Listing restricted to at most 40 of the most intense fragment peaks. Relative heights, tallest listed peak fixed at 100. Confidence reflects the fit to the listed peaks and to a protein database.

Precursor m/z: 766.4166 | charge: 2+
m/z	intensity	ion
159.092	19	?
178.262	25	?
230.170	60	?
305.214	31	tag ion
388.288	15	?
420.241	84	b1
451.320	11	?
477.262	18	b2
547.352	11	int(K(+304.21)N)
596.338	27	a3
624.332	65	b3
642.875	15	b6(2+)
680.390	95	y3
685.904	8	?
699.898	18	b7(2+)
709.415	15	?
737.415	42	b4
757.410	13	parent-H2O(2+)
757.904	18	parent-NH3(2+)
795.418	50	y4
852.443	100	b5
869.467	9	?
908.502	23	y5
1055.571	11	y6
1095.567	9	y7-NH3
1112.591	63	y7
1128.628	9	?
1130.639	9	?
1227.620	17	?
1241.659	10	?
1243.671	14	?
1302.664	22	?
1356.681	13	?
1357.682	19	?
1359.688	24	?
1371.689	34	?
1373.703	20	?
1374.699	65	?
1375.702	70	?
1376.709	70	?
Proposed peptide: (+304.21)-DGFIDK(+304.21)ND
Confidence: very high, 99%
Mods: a TMTpro tag on the N-terminus and a TMTpro tag on K6; Theoretical neutral mass: 1530.8175 Da; Intensity explained: 55%; Bond coverage: 7 of 7; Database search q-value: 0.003; Organism: Mus musculus; Order taken from the database: none

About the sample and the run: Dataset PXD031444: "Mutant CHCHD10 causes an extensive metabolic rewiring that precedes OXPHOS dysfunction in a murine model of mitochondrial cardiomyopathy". Derived from Mus musculus. Conditions of this sample: material: heart. enzyme=trypsin. Instrument: Orbitrap Fusion Lumos, HCD.